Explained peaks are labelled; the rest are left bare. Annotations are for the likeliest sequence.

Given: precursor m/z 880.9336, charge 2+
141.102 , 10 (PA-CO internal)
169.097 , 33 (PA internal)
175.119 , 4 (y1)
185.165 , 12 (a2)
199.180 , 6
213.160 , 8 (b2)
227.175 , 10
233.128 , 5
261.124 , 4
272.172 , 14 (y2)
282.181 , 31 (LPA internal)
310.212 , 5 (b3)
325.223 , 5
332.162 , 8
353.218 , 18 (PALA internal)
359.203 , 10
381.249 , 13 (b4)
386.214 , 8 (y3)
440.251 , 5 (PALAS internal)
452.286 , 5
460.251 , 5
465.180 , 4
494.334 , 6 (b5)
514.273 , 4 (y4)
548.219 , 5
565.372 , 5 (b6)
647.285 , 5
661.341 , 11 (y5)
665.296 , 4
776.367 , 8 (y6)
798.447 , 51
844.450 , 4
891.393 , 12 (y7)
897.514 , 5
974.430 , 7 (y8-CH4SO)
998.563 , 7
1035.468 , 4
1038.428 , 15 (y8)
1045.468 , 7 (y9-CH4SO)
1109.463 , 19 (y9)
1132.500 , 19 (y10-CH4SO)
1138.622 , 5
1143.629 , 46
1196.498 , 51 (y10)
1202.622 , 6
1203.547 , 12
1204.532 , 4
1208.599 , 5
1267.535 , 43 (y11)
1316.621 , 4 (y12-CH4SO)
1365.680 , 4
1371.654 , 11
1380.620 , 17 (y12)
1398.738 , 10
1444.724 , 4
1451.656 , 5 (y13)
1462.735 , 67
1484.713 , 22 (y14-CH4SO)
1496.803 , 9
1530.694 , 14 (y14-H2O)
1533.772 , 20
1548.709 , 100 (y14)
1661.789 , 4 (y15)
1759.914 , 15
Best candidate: VLPALASAM(ox)DDFQNPR
Confidence: confident
Alternative assignments: none
Modifications: oxidation on M9
Error: -2.1 ppm
Bond coverage: 15 of 15
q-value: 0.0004
Measured neutral mass: 1759.853 Da
Order taken from the database: none

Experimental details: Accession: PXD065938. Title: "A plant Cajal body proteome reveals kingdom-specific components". In terms of species, the sample is from Nicotiana benthamiana. Experimental condition: material: leaf nuclear fractions and isolated Cajal bodies; extract: fluorescence-activated sorted nuclei and particles, crosslink reversed; method: label-free, Orbitrap Exploris 480, top20 HCD; pooled peak list. Digestion enzyme: trypsin. Fragment m/z values are singly charged equivalents where a charge could be assigned, and as recorded otherwise.